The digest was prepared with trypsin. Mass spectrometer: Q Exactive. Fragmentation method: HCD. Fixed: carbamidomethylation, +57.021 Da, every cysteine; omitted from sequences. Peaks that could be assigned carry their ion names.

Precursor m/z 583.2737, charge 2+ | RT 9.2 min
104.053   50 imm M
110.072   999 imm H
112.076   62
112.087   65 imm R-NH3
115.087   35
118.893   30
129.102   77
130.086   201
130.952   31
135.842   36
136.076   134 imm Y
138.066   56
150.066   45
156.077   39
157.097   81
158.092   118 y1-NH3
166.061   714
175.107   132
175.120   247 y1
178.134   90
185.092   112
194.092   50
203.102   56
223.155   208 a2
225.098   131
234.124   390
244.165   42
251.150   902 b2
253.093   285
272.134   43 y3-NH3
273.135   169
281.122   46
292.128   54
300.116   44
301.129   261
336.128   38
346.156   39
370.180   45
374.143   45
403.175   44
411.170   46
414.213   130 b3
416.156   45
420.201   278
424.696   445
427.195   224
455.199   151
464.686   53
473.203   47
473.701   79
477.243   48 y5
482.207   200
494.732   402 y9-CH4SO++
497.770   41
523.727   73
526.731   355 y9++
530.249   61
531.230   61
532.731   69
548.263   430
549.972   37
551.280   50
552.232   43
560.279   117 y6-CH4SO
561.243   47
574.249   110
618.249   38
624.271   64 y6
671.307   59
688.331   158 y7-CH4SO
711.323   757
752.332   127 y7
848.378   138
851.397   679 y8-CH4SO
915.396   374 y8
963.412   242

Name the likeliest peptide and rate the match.
IHYQM(ox)TSGGR (prob. 0.99)
Likely co-fragmented peptide: TTDHYQGGMR (2+), giving b2 203.102, y4 420.201, y5 548.263, b5 618.249, y6 711.323, y7 848.378, y8 963.412